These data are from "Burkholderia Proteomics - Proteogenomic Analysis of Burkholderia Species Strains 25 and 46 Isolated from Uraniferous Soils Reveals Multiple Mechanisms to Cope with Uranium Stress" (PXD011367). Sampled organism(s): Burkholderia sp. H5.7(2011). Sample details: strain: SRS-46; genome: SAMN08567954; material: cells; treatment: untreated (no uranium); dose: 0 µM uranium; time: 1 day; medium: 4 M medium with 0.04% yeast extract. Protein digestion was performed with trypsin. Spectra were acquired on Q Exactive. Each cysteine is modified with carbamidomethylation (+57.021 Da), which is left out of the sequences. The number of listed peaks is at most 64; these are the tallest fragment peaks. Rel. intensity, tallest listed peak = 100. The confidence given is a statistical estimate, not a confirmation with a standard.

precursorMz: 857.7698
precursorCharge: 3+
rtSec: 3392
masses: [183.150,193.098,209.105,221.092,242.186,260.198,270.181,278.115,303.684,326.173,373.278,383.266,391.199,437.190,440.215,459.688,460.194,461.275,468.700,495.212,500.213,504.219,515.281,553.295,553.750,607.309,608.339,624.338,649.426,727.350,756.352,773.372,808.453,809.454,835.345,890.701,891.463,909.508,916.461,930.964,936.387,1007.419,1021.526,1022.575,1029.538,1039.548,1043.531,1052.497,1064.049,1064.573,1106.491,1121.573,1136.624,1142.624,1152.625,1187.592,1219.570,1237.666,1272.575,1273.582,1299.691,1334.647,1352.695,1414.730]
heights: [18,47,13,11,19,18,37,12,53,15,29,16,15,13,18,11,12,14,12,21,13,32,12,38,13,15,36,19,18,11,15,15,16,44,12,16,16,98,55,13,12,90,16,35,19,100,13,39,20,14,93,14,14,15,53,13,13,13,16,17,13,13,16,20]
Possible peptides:
- M[Oxidation]TREDWTAVIDTNLTSLFNVTK - 98%
Modified residues: oxidation on M1 | Elemental formula: C112H179N29O38S | Calculated mass: 2570.2687 Da | Measured neutral mass: 2570.288 Da
Explained peaks: y4+ (461.275); y5+ (608.339); y7+ (808.453); y8+ (909.508); y9+ (1022.575); y10+ (1136.624); y11+ (1237.666); y12+ (1352.695); b6+ (835.345); b7+ (936.387); b7++ (468.700); b8+ (1007.419); b8++ (504.219); b9+ (1106.491); b9++ (553.750); b10+ (1219.570); y15-H2O++ (809.454); b7-H2O++ (459.688); b8-H2O++ (495.212); a2+ (221.092); b7-H2O++ iso1 (460.194)
Looks chimeric with: GYPIDNLAQNADFLETCYLLLK (3+), giving y2+ (260.198); y3+ (373.278); y5+ (649.426); y8+ (1039.548); y9+ (1152.625); b12+ (1272.575); y10+ (1299.691); y11+ (1414.730)